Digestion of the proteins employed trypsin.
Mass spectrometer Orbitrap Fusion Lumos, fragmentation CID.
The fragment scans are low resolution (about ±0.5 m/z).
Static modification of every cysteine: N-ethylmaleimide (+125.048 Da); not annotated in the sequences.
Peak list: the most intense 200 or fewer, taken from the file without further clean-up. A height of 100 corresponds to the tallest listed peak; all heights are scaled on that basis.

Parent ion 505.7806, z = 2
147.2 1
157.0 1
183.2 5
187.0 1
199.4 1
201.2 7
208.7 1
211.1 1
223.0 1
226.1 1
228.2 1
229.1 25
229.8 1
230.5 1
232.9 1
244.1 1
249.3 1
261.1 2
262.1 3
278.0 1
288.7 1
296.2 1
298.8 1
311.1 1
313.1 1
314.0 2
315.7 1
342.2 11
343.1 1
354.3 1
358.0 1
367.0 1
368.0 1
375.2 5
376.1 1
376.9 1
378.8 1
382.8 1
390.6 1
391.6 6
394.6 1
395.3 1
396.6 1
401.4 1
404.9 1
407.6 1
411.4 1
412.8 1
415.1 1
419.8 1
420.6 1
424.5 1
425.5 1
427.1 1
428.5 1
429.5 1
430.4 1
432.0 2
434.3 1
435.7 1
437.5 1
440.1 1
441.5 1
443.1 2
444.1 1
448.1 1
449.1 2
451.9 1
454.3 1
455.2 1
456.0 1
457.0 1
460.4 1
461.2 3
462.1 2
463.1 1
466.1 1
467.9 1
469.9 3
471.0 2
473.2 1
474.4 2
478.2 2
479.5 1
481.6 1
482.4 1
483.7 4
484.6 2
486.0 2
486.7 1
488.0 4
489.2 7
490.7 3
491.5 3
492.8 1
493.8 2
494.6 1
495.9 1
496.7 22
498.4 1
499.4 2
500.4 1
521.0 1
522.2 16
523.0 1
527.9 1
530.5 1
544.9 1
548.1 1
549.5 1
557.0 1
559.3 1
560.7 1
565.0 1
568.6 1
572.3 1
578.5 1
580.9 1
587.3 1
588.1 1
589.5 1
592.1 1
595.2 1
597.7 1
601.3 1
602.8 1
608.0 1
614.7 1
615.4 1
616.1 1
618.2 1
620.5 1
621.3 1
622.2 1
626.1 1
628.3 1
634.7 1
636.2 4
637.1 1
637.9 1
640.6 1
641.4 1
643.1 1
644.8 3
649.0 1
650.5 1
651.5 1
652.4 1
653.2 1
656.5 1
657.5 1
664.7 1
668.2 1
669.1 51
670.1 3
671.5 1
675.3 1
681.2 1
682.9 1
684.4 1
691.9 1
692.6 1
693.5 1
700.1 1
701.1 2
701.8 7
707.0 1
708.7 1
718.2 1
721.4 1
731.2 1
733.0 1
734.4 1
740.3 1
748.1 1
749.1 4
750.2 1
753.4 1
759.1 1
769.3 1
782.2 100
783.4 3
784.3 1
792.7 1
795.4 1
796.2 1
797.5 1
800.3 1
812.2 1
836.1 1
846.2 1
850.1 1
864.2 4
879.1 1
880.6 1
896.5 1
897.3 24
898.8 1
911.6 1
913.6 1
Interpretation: IDIFFLDK, probability 99%
Monoisotopic mass: 1009.5484 Da | Share of listed intensity explained: 66% | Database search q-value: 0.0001 | Neutral mass: 1009.547 Da
Explained peaks:
* 782.2 = y6
* 669.1 = y5
* 229.1 = b2
* 897.3 = y7
* 496.7 = p-H2O++
* 522.2 = y4
* 342.2 = b3
* 201.2 = a2
* 489.2 = b4
* 391.6 = y6++
* 375.2 = y3
* 749.1 = b6
* 636.2 = b5
* 864.2 = b7
* 262.1 = y2
* 783.4 = y6 isotope
* 461.2 = a4
* 670.1 = y5 isotope
* 314.0 = a3
* 523.0 = y4 isotope
* 376.1 = y3 isotope
* 750.2 = b6 isotope
* 637.1 = b5 isotope